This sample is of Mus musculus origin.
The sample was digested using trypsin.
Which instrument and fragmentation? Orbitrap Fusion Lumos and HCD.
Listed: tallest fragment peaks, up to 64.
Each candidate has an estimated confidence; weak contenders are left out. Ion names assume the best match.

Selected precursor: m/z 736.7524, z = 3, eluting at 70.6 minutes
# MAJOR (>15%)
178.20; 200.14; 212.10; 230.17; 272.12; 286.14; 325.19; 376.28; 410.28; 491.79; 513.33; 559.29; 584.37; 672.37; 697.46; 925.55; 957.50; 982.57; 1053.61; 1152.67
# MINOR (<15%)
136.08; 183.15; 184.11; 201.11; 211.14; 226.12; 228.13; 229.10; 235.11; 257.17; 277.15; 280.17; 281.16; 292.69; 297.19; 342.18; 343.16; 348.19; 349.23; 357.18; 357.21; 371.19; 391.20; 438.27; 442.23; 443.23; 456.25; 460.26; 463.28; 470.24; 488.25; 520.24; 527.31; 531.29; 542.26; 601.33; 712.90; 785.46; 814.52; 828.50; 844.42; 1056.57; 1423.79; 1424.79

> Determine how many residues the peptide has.
Its length is 19 residues.

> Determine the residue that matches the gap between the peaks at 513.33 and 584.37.
Observed 71.04, residue mass 71.04, matched to alanine (A).

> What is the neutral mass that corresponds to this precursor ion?
Evaluating 3 × (m/z − 1.00728) gives 2207.235 Da.

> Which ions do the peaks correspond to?
376.28 = y1 | 513.33 = y2 | 257.17 = y2^2 | 584.37 = y3 | 292.69 = y3^2 | 697.46 = y4 | 349.23 = y4^2 | 828.50 = y5 | 925.55 = y6 | 463.28 = y6^2 | 982.57 = y7 | 491.79 = y7^2 | 1053.61 = y8 | 527.31 = y8^2 | 1152.67 = y9 | 1423.79 = y12 | 211.14 = b2 | 325.19 = b3 | 438.27 = b4 | 601.33 = b5 | 672.37 = b6 | 785.46 = b7 | 957.50 = b9 | 1056.57 = b10 | 183.15 = a2 | 297.19 = a3 | 410.28 = a4 | 184.11 = internal-PN-28 | 200.14 = internal-NI-28 | 201.11 = internal-PM-28 | 212.10 = internal-PN | 226.12 = internal-AGP | 228.13 = internal-NI | 229.10 = internal-PM | 235.11 = internal-YA | 272.12 = internal-GDV | 277.15 = internal-IY | 286.14 = internal-IGD | 342.18 = internal-PML | 348.19 = internal-IYA | 357.18 = internal-AIGD | 371.19 = internal-GDVV | 391.20 = internal-NIY | 488.25 = internal-PNIY | 559.29 = internal-PNIYA | 136.08 = Imm-Y | 230.17 = tag ion

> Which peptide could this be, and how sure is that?
1. IPNIYAIGDVVAGPMLAHK(tmt) | 99%

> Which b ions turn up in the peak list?
b2, b3, b4, b5, b6, b7, b9 and b10.

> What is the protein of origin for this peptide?
Dihydrolipoyl dehydrogenase, mitochondrial (Dld, O08749), residues 347 to 365.

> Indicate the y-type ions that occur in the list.
y1, y2, y3, y4, y5, y6, y7, y8, y9 and y12.

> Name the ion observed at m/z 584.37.
The peak at m/z 584.37 is assigned to y3, which represents the last 3 residues (AHK), charge 1+.